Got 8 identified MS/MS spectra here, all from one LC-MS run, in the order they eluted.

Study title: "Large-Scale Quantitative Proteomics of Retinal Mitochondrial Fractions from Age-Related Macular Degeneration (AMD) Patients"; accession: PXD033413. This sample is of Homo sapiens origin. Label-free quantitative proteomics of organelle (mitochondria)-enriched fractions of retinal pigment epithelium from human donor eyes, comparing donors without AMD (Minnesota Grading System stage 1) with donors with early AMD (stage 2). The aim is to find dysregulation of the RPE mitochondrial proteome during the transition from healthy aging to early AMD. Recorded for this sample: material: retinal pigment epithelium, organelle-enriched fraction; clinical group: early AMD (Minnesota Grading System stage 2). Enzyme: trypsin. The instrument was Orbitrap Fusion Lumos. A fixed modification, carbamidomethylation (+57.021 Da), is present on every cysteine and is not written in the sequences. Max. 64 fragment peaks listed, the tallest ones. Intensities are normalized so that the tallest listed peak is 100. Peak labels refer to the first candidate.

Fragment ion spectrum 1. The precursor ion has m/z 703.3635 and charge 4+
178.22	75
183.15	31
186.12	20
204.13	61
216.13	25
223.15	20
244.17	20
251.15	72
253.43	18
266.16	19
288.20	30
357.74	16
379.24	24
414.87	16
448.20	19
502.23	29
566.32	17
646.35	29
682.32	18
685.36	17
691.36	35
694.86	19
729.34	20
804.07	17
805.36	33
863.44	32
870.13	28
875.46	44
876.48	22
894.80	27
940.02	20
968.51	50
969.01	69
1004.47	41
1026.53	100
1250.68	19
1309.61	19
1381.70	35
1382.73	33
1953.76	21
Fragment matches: y2-H2O 186.12, y2 204.13, b2 216.13, y4 448.20, y12(2+) 691.36, b7-H2O 729.34, y7 805.36, y15(2+) 863.44, b8 875.46, y24(3+) 894.80, y17(2+) 968.51, y17(2+) 13C 969.01, y12 1381.70
Candidates: {"KSDLDTSKPLSEKPITHKVEEEDGK": 0.90}
Bond coverage: 8 of 24
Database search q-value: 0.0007
Stretches of unproven order: D3-K8, P9-L10, S11-K13, P14-K18, V19-E21, E22-D23, G24-K25

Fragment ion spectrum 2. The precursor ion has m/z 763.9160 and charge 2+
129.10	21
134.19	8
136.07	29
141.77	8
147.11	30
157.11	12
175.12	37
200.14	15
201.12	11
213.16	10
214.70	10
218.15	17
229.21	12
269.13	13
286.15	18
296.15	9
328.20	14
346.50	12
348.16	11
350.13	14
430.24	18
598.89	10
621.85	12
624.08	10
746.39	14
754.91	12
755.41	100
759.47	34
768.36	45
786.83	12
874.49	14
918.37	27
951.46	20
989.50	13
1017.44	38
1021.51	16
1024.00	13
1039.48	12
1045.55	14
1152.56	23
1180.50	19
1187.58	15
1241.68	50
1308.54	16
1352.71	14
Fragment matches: y1-H2O 157.11, y1 175.12, internal-LS 201.12, b2-NH3 269.13, b2 286.15, parent-H2O(2+) 754.91, parent-NH3(2+) 755.41, y7 759.47, b7 768.36, y8 874.49, b10-H2O 1021.51, y10 1045.55, y12 1241.68, b13 1352.71
Candidates: {"REPVGNDVATILSR": 0.90}
Bond coverage: 5 of 13
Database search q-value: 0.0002
Stretches of unproven order: R1-E2, P3-V4, G5-N6, V8-S13

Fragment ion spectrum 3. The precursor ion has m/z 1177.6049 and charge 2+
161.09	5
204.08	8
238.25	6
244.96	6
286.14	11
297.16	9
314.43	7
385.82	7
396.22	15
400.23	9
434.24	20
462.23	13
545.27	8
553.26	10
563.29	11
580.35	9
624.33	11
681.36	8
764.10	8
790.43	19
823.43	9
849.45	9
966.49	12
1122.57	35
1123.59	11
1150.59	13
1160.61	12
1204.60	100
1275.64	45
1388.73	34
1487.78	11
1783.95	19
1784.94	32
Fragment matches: b3 286.14, internal-PAQ 297.16, internal-PAQV 396.22, b6-H2O 553.26, internal-PAQVIA 580.35, y8 790.43, b10 966.49, y12 1204.60, y13 1275.64, y14 1388.73, y18 1783.95, y18 13C 1784.94
Candidates: {"GLDPSTPAQVIAPSETPSSSSVVK": 0.90}
Bond coverage: 6 of 23
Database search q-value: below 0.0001
Stretches of unproven order: G1-D3, P4-T6, P7-V10, P13-T16, P17-K24

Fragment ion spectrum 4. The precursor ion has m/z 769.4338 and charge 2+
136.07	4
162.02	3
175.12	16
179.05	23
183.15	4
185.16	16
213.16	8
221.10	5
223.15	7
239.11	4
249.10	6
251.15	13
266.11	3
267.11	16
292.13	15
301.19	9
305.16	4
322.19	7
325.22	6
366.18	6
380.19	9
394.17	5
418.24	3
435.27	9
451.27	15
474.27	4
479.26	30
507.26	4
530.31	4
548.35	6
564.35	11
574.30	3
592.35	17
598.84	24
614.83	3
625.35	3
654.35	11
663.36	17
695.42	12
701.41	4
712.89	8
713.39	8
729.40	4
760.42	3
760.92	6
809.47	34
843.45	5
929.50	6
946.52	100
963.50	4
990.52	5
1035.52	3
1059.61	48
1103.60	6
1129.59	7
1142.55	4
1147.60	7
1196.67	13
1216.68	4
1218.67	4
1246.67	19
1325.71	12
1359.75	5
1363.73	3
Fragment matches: y1 175.12, a2 185.16, b2 213.16, internal-HL-CO 223.15, internal-EH-CO 239.11, internal-EH-H2O 249.10, internal-HL 251.15, internal-EH 267.11, y2-NH3 305.16, y2 322.19, internal-VEH 366.18, internal-EHL 380.19, y3-NH3 418.24, y3 435.27, a4 451.27, b4 479.26, y8(2+) 530.31, y4 548.35, a5 564.35, b5 592.35, y9(2+) 598.84, y10-H2O(2+) 654.35, y10(2+) 663.36, y5 695.42, a6 701.41, y11(2+) 712.89, y11(2+) 13C 713.39, b6 729.40, parent-NH3(2+) 760.92, y6 809.47, b7 843.45, y7-NH3 929.50, y7 946.52, b8 990.52, y8 1059.61, b9 1103.60, y9 1196.67, b10 1216.68, y10 1325.71
Candidates: {"LVEHLHNFILFR": 0.99}
Bond coverage: 11 of 11
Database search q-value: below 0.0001
Stretches of unproven order: none

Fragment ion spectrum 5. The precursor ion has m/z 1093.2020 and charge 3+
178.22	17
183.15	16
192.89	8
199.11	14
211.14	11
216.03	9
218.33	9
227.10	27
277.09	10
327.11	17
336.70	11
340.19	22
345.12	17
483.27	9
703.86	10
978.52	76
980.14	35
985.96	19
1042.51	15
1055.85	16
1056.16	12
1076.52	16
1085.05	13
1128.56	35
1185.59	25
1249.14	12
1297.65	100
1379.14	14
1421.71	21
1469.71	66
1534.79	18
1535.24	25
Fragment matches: a2 183.15, internal-PT 199.11, b2 211.14, internal-PE 227.10, internal-PSC-H2O 327.11, b3 340.19, internal-PSC 345.12, internal-PTQR 483.27, y25(3+) 980.14, y16(2+) 985.96, y17(2+) 1042.51, b10-NH3 1076.52, y19(2+) 1128.56, y21(2+) 1249.14, y22(2+) 1297.65, y25(2+) 1469.71
Candidates: {"LPEPSCPQLATLTSQCLTYEPTQRPSFR": 0.90}
Bond coverage: 7 of 27
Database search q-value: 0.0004
Stretches of unproven order: L1-P2, P4-C6, Q8-L9, A10-T11, T13-R28

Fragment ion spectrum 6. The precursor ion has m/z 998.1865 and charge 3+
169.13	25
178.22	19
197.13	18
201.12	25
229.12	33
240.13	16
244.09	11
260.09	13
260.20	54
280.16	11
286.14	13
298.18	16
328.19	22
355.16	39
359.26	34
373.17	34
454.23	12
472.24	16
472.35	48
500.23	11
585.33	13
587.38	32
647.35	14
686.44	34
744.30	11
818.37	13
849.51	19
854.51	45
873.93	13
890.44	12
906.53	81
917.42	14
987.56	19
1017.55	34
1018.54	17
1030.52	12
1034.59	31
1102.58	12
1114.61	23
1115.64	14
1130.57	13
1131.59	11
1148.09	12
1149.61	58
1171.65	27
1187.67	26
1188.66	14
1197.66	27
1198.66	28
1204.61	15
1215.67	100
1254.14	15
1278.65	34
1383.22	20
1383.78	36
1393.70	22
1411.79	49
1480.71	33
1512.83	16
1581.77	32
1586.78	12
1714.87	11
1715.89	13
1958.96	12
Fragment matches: internal-PV-CO 169.13, internal-PV 197.13, a2 201.12, b2 229.12, internal-DQ 244.09, internal-DGS 260.09, y2 260.20, internal-TPV-H2O 280.16, b3 286.14, internal-TPV 298.18, internal-VDL 328.19, b4-H2O 355.16, y3 359.26, b4 373.17, y4 472.35, b6 585.33, y5 587.38, y6 686.44, y7 849.51, b8 854.51, y8 906.53, y9-NH3 1017.55, y9 1034.59, b10 1114.61, y10-H2O 1131.59, y20(2+) 1148.09, y10 1149.61, a11 1187.67, b11-H2O 1197.66, b11-H2O 13C 1198.66, y21(2+) 1204.61, b11 1215.67, y22(2+) 1254.14, y11 1278.65, b13 1411.79, y13 1480.71, b14 1512.83, y14 1581.77, b18 1958.96
Candidates: {"IDGSLVIRPYTPVTSDEDQGYVDLVIK": 0.99}
Bond coverage: 21 of 26
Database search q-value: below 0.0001
Stretches of unproven order: I1-D2, P9-Y10, P12-V13, S15-D16, I26-K27

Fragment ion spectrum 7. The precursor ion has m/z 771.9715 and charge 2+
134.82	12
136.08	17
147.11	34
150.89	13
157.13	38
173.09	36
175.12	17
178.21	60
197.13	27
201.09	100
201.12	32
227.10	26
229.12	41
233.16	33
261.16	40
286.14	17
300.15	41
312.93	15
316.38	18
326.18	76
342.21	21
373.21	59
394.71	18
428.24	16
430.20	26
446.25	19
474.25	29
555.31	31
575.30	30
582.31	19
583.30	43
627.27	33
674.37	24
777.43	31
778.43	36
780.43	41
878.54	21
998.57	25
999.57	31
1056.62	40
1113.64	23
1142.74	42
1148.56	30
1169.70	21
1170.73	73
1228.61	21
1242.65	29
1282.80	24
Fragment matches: y1 147.11, a2 233.16, b2 261.16, y3 373.21, y9 1056.62, a10 1142.74, y10 1169.70, b10 1170.73, y11 1282.80
Candidates: {"FLLLGLRPFIPEK": 0.90}
Bond coverage: 5 of 12
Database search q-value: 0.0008
Stretches of unproven order: F1-L2, G5-I10, P11-E12

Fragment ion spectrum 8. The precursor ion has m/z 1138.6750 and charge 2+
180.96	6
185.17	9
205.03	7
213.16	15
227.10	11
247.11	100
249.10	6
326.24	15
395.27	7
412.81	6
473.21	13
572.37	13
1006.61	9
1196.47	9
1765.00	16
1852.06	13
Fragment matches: a2 185.17, b2 213.16, b3 326.24, y5 572.37, y16 1765.00
Candidates: {"VLLVSPELQAAVEEILPSLKK": 0.90}
Bond coverage: 4 of 20
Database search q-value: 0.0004
Stretches of unproven order: V1-L2, V4-S5, P6-L16, P17-K21